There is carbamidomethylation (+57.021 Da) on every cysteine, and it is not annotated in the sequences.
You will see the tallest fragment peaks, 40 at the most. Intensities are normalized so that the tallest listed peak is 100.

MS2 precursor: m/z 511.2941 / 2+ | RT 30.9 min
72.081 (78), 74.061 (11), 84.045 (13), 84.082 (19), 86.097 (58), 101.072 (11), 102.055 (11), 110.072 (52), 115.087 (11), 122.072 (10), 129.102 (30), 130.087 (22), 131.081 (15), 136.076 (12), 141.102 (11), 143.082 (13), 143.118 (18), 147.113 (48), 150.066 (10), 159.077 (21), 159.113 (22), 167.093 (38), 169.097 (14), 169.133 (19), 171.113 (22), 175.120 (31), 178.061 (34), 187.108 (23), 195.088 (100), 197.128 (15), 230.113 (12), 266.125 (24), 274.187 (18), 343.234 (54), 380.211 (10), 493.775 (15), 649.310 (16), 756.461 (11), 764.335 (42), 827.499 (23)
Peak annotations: 147.11 -> y1 +K, 343.23 -> y3 +PV, 756.46 -> y7, 827.50 -> y8 +A, 195.09 -> b2 +GH, 266.13 -> b3 +A, 129.10 -> y1-H2O, 130.09 -> y1-NH3, 167.09 -> a2, 115.09 -> int. AA-CO, 143.08 -> int. AA, 169.13 -> int. PV-CO, 197.13 -> int. PV, 230.11 -> int. TQ, 72.08 -> imm(V), 74.06 -> imm(T), 84.05 -> imm(Q-NH3), 84.08 -> imm(K-NH3), 86.10 -> imm(L/I), 101.07 -> imm(Q), 110.07 -> imm(H)
Peptide matches: {"GHAATQLPVK": "fairly high, 90%"}
Calculated mass: 1020.5716 Da | Precursor error: +2.0 ppm | Share of listed intensity explained: 65% | Backbone bonds with an ion: 4 of 9 | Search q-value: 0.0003 | From protein: Large ribosomal subunit protein eL36 (rpl-36, P49181) | Protein positions: 16-25 | Protein's organism: Caenorhabditis elegans | Observed mass: 1020.574 Da

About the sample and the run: Species in the dataset: Caenorhabditis elegans and Homo sapiens. Protein digestion was performed with trypsin. Run on Q Exactive HF, fragmented with HCD.